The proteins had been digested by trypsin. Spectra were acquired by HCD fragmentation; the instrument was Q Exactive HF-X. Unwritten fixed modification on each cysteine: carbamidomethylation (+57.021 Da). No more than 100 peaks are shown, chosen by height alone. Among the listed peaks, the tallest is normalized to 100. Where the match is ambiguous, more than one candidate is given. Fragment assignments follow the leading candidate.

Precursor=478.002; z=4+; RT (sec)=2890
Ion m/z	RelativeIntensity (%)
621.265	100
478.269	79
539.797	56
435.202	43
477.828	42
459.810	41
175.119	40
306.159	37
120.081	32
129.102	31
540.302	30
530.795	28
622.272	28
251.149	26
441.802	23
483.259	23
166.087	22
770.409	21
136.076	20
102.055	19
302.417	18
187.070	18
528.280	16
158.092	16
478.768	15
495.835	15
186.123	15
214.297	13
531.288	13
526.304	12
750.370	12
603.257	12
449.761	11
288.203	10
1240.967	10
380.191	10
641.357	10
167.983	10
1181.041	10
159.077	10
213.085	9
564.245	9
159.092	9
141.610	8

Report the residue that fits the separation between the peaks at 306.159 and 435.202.
Observed 129.043, residue mass 129.043, matched to glutamate (E).

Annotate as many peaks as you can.
175.119 y1 +R; 306.159 y2 +M; 435.202 y3 +E; 564.245 y4 +E; 621.265 y5 +G; 251.149 b2 +LH; 380.191 b3 +E; 750.370 b6 +LQE; 539.797 b9 2+ +KLS; 158.092 y1-NH3; 603.257 y5-H2O; 530.795 b9-H2O 2+; 531.288 b9-NH3 2+; 159.077 GE-CO internal; 187.070 GE internal; 102.055 imm E; 540.302 b9 2+ isotope; 622.272 y5 isotope

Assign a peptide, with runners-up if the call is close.
LHELQEKLSPLGEEMR (confidence 99%)

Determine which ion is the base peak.
m/z: 621.265 | Ion: y5 | Description: the last 5 residues (GEEMR), charge 1+

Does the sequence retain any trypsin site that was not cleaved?
1 left uncut: after K7.

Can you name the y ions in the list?
y1, y2, y3, y4 and y5.